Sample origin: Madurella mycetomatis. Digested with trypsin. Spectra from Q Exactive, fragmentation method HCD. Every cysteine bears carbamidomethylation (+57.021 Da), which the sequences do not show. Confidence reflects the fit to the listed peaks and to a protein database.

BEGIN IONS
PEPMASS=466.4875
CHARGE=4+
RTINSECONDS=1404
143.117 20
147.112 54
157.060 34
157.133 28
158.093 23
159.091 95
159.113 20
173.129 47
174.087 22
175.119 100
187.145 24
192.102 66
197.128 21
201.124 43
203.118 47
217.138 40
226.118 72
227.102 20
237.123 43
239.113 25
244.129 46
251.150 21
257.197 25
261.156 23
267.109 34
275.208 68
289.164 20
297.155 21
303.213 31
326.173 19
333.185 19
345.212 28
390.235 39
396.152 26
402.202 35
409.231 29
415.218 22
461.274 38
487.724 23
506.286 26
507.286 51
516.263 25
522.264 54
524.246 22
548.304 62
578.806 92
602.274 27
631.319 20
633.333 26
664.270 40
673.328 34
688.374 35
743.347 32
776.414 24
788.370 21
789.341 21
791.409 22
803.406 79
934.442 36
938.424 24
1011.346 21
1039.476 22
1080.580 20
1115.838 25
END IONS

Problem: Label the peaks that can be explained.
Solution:
m/z 147.112: y1 +K
m/z 275.208: y2 +K
m/z 390.235: y3 +D
m/z 461.274: y4 +A
m/z 548.304: y5 +S
m/z 776.414: y7 +DL
m/z 522.264: b4
m/z 788.370: b6 +HE
m/z 487.724: b7²⁺ +W
m/z 257.197: y2-H2O
m/z 791.409: y13-NH3²⁺
m/z 237.123: a2
m/z 396.152: internal EHE
m/z 402.202: internal SADK
m/z 524.246: internal KEHE
m/z 159.091: imm. W

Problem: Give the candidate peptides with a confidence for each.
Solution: YTKEHEWIDLSADKK - 0.99